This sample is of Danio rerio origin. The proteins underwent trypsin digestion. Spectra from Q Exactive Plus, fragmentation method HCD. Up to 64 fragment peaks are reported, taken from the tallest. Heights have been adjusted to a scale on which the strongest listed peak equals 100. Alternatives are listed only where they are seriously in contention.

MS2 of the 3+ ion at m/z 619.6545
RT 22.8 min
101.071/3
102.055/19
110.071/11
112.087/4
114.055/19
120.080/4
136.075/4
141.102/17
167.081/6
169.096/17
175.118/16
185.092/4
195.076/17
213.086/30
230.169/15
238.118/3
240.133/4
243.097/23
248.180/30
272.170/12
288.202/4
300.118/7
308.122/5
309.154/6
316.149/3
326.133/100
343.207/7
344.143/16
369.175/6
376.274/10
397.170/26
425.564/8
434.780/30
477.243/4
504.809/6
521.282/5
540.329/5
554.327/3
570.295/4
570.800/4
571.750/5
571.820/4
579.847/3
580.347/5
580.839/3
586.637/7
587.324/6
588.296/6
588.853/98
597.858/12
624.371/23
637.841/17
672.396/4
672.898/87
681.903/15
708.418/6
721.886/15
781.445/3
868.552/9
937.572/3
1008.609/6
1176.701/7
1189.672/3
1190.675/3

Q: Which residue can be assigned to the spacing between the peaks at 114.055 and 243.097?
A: Observed difference: 129.042. Matching residue: glutamate (E). Residue mass: 129.043.

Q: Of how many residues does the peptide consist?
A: 16 residues.

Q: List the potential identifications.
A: [+42.0106]-AETAPAPAAS[+79.9663]PAK[+229.1629]APR (99%)

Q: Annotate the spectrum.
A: immonium E 102.055; immonium R-NH3 112.087; b1 114.055; AP-CO internal 141.102; AP internal 169.096; y1 175.118; intact tag 230.169; APA internal 240.133; b2 243.097; y2 272.170; a3 316.149; b3-H2O 326.133; y3 343.207; b3 344.143; b4-H2O 397.170; y6²⁺ 434.780; y8-H3PO4²⁺ 504.809; y9-H3PO4²⁺ 540.329; y10-H3PO4²⁺ 588.853; y11-H3PO4²⁺ 624.371; y10²⁺ 637.841; y12-H3PO4²⁺ 672.898; y13-H3PO4²⁺ 708.418; y12²⁺ 721.886; y6 868.552; y7-H3PO4 937.572; y8-H3PO4 1008.609; y10-H3PO4 1176.701